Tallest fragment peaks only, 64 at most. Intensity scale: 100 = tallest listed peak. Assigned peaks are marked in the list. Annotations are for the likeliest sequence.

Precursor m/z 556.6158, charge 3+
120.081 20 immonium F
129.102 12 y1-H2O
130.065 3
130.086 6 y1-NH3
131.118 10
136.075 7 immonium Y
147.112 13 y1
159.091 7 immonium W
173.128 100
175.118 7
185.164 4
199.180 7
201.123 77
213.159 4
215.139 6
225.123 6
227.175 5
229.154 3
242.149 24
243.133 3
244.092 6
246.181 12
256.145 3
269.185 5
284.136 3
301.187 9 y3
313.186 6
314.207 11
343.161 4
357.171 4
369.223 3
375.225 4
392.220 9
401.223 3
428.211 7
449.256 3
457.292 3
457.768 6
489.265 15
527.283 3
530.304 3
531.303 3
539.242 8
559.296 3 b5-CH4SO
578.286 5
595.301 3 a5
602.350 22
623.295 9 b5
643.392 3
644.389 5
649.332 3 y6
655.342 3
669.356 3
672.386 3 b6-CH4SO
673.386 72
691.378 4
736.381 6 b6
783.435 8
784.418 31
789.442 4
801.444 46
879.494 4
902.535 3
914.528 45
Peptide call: RM(ox)YGVLPWNSFPGK
Confidence in the match: very weak
Runners-up: nothing close
Precursor neutral mass: 1666.826 Da

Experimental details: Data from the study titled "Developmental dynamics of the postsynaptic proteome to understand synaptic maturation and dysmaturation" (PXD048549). Species in the dataset: Callithrix jacchus and Mus musculus. Sample details: health: normal; time: adult; extract: postsynaptic density fraction. Digestion of the proteins employed trypsin. Mass spectrometer Q Exactive HF-X, fragmentation HCD.